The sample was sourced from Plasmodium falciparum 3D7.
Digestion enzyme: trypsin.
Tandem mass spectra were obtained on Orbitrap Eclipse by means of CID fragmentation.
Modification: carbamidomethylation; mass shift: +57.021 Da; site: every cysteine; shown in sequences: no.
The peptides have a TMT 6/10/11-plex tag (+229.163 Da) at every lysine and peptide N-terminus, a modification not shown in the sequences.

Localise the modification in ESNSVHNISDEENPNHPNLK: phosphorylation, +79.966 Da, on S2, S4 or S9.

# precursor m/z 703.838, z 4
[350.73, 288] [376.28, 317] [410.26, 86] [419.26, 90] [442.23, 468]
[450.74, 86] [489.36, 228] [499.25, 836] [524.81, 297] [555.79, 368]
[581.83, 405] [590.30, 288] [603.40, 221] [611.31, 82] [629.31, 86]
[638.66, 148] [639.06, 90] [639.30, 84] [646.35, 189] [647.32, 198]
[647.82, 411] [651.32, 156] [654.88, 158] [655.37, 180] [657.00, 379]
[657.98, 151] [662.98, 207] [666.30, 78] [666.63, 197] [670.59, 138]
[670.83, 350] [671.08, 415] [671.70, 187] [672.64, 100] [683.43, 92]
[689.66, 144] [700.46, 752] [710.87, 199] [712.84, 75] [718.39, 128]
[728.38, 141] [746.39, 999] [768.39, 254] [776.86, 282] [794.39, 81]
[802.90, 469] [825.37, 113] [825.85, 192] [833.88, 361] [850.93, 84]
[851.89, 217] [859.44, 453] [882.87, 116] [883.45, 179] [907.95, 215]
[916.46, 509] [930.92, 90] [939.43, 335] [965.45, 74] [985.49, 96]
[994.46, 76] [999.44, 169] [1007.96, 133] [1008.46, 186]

The peptide is ESNSVHNIS[+79.9663]DEENPNHPNLK, with the modification on S9. b6^2 at 442.23, b7^2 at 499.25 and b5 at 746.39 can be explained by S9 but not by S4. The signal assigned to b6^2 at 442.23, b7^2 at 499.25 and b5 at 746.39 is compatible with S9 and not with S2.

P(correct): 99%
Assigned peaks:
m/z 350.73: y4^2
m/z 376.28: y1
m/z 419.26: y5^2
m/z 442.23: b6^2
m/z 489.36: y2
m/z 499.25: b7^2
m/z 524.81: y7^2
m/z 555.79: b8^2
m/z 581.83: y8^2
m/z 590.30: b9-98^2
m/z 603.40: y3
m/z 629.31: b4-18
m/z 646.35: y9^2
m/z 647.32: b4
m/z 647.82: b10-98^2
m/z 683.43: y4-17
m/z 689.66: y15^3
m/z 700.46: y4
m/z 710.87: y10^2
m/z 718.39: a5
m/z 728.38: b5-18
m/z 746.39: b5
m/z 768.39: y11^2
m/z 776.86: b12-98^2
m/z 802.90: y12-98^2
m/z 825.85: b12^2
m/z 833.88: b13-98^2
m/z 851.89: y12^2
m/z 859.44: y13-98^2
m/z 882.87: b13^2
m/z 883.45: b6
m/z 916.46: y14-98^2
m/z 939.43: b15-98^2
m/z 965.45: y14^2
m/z 1007.96: b16-98^2
m/z 1008.46: b16-98^2+i